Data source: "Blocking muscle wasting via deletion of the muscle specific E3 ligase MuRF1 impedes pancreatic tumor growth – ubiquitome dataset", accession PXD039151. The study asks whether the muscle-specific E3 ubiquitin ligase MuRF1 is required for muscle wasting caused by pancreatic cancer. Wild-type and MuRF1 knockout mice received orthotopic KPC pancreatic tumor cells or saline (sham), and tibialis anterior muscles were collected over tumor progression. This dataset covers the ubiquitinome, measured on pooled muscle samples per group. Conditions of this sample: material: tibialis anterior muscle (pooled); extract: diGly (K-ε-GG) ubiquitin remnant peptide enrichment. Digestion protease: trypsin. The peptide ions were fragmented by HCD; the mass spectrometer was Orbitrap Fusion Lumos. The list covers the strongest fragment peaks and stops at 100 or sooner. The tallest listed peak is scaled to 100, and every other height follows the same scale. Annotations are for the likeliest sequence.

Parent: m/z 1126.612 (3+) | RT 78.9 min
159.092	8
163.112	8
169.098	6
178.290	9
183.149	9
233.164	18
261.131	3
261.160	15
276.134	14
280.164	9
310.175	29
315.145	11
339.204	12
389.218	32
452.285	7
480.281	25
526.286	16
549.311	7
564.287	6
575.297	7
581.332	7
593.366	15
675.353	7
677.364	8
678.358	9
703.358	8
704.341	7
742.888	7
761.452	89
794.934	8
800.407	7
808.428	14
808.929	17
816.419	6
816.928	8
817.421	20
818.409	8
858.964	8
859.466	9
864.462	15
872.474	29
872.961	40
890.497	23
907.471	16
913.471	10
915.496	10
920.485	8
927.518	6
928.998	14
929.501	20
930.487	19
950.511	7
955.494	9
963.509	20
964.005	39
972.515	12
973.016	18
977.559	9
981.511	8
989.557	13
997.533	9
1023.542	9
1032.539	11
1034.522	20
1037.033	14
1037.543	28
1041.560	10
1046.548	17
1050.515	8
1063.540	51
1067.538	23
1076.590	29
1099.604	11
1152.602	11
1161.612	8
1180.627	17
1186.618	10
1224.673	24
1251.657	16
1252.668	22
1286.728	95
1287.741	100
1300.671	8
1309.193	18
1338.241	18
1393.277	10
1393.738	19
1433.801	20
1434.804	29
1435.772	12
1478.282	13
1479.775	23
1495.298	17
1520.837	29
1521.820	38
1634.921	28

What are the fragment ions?
W immonium 159.09
PA internal 169.10
a2 233.16
b2 261.16
FQ internal 276.13
y2 310.18
QW internal 315.15
PALG internal 339.20
b3 389.22
PALGI internal 452.29
y4 480.28
PLSVE internal 526.29
b4 575.30
y5 593.37
b5 703.36
y7 761.45
b14²⁺ 808.43
b14²⁺+i 808.93
y8-H2O 872.47
b15²⁺ 872.96
y8 890.50
b7-NH3 913.47
b16-H2O²⁺ 920.49
b16²⁺ 929.50
b7 930.49
y17²⁺ 950.51
b17-H2O²⁺ 964.01
b17²⁺ 973.02
y9 989.56
b18-H2O²⁺ 1037.54
b18²⁺ 1046.55
b8-NH3 1050.52
b8 1067.54
y10 1076.59
y21²⁺ 1099.60
b9 1180.63
b21-NH3²⁺ 1186.62
y23²⁺ 1224.67
b10 1251.66
b10+i 1252.67
y12 1286.73
y12+i 1287.74
b23-NH3²⁺ 1300.67
b23²⁺ 1309.19
y25²⁺ 1338.24
y26-H2O²⁺ 1393.28
y26-NH3²⁺ 1393.74
y13 1433.80
y13+i 1434.80
b27²⁺ 1478.28
y27²⁺ 1495.30
y14 1520.84

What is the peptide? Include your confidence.
IFQWQNIHLAGGLHQ(deam)LSFPLSVEPALGIYK
Match confidence: 85%

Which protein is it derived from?
Pregnancy zone protein (Pzp, Q61838), residues 173 to 202 (other genes whose proteins hold it: 1).

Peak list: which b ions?
b2, b3, b4, b5, b7, b8, b9, b10, b14, b15, b16, b17, b18, b23 and b27.

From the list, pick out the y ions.
y2, y4, y5, y7, y8, y9, y10, y12, y13, y14, y17, y21, y23, y25 and y27.